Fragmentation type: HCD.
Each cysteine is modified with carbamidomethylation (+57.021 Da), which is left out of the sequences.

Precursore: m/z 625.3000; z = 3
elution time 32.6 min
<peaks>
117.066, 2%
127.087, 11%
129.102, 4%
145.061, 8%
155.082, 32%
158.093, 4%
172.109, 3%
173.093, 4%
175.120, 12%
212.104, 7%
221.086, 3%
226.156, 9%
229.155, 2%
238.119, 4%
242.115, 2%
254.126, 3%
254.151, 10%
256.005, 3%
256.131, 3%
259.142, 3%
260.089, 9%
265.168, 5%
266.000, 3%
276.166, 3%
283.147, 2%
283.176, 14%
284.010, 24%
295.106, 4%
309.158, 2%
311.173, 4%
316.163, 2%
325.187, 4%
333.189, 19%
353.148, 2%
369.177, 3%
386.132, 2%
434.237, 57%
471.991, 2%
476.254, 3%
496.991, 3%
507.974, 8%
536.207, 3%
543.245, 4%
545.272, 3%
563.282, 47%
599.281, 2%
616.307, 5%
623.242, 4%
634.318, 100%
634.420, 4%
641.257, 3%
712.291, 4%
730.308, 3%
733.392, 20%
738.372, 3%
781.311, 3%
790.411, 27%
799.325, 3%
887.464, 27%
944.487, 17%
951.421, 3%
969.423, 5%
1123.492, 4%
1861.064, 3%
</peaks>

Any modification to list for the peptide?
No modification to report.

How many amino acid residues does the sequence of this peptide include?
Residues: 21.

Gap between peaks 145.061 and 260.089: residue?
Spacing 115.028 -> aspartate (D), residue mass 115.027.

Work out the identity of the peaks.
117.066 (a2), 127.087 (int(GP-CO)), 145.061 (b2), 155.082 (int(GP)), 158.093 (y1-NH3), 173.093 (int(TA)), 175.120 (y1), 212.104 (int(GPG)), 238.119 (int(PGT-H2O)), 242.115 (int(SGP)), 254.151 (int(PGV)), 256.131 (int(PGT)), 259.142 (y2-NH3), 260.089 (b3), 276.166 (y2), 311.173 (int(GPGV)), 316.163 (y3-NH3), 325.187 (int(LGPG)), 333.189 (y3), 386.132 (b5-H2O), 434.237 (y4), 545.272 (y5-H2O), 563.282 (y5), 616.307 (y6-H2O), 634.318 (y6), 641.257 (b8-H2O), 712.291 (b9-H2O), 730.308 (b9), 733.392 (y7), 790.411 (y8), 799.325 (b10-H2O), 887.464 (y9), 944.487 (y10), 969.423 (b12-H2O)

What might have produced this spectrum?
#1 SGDSGPGTASLGPGVAETGTR | 0.99

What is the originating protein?
Scaffold attachment factor B2 (SAFB2, Q14151), residues 8 to 28.

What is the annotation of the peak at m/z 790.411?
m/z 790.411 corresponds to y8, i.e. the last 8 residues (GVAETGTR), charge 1+.